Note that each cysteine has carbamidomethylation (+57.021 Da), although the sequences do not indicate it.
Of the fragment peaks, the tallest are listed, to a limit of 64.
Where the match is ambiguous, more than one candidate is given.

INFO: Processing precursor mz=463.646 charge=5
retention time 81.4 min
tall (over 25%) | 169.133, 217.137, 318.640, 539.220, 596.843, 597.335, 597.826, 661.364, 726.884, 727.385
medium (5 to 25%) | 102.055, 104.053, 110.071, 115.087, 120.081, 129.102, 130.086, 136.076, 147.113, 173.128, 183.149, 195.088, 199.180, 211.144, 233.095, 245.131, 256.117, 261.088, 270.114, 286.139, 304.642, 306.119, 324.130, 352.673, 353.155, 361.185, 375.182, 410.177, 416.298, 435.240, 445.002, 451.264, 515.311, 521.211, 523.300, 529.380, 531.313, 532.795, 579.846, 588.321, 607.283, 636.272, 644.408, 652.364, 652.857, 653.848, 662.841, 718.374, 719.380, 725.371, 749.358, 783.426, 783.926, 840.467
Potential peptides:
1. SQHGEPLLMEYSRQELLRK (prob. 99%)
Modified residues: none | Molecular formula: C100H164N30O31S | Cleavages seen: 12 of 18 | Protein match: Galactose-1-phosphate uridylyltransferase (GALT, P07902) | Protein's organism: Homo sapiens | Precursor neutral mass: 2313.194 Da | Residues whose order the peaks leave open: S1-H3, S12-E15, L17-R18
Marked peaks: 147.113 = y1+; 416.298 = y3+; 529.380 = y4+; 515.311 = y8++; 596.843 = y9++; 661.364 = y10++; 726.884 = y11++; 783.426 = y12++; 353.155 = b3+; 410.177 = b4+; 539.220 = b5+; 270.114 = b5++; 636.272 = b6+; 318.640 = b6++; 749.358 = b7+; 375.182 = b7++; 129.102 = y1-H2O+; 130.086 = y1-NH3+; 652.364 = y10-H2O++; 718.374 = y11-NH3++; 521.211 = b5-H2O+; 183.149 = int PL-CO; 195.088 = int HG; 211.144 = int PL; 217.137 = int LM-CO; 233.095 = int ME-CO; 245.131 = int LM; 261.088 = int ME; 306.119 = int HGE-H2O; 324.130 = int HGE; 102.055 = imm(E); 104.053 = imm(M); 110.071 = imm(H); 136.076 = imm(Y); 727.385 = y11++ M+1; 783.926 = y12++ M+1

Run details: Source organism: Homo sapiens. Experimental condition: method: Q Exactive, LC-MS/MS. Proteolytic enzyme: trypsin. Fragmentation | HCD.